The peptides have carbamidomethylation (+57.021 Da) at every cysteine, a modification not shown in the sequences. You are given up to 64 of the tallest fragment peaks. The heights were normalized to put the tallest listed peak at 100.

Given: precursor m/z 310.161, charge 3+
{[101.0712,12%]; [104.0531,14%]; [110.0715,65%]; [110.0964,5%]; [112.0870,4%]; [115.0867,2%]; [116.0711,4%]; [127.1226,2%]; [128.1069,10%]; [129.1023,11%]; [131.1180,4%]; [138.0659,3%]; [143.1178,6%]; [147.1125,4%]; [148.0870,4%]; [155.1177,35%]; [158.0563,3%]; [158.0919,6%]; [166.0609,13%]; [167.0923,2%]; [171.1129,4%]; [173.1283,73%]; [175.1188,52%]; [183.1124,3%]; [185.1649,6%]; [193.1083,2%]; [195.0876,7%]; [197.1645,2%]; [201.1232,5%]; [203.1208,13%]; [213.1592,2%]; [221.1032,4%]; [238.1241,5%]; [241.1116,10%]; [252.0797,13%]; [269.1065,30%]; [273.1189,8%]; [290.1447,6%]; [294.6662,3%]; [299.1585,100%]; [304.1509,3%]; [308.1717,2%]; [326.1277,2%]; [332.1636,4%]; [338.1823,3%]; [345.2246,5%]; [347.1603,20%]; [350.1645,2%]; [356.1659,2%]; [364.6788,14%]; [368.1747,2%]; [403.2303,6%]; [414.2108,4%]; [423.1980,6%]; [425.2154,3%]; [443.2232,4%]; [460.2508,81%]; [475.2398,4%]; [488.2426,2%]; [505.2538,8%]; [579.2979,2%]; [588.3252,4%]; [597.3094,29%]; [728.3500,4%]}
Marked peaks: immonium M (104.0531) | immonium H (110.0715) | immonium R-NH3 (112.0870) | int GL-CO (143.1178) | y1-NH3 (158.0919) | int HG-CO (167.0923) | int GL (171.1129) | a2 (173.1283) | y1 (175.1188) | b2-H2O (183.1124) | int HG (195.0876) | b2 (201.1232) | int MH-CO (241.1116) | int MH (269.1065) | y2-NH3 (273.1189) | y2 (290.1447) | y5²⁺ (299.1585) | int HGL (308.1717) | int MHG (326.1277) | b3 (332.1636) | y6-NH3²⁺ (356.1659) | y6²⁺ (364.6788) | int VMH (368.1747) | y3 (403.2303) | y7²⁺ (414.2108) | int HGLD (423.1980) | y4-NH3 (443.2232) | y4 (460.2508) | y5-H2O (579.2979) | y5 (597.3094) | y6 (728.3500)
What it could be:
1) TVMHGLDR | confident
Modifications: none
Formula: C38H65N13O12S
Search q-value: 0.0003
Order taken from the database: none

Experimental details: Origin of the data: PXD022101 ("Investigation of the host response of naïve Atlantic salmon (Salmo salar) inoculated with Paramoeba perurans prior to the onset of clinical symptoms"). Organism of origin: Salmo salar. Sample details: material: blood serum. The proteins were cleaved with trypsin. Recorded with HCD fragmentation (instrument: Q Exactive).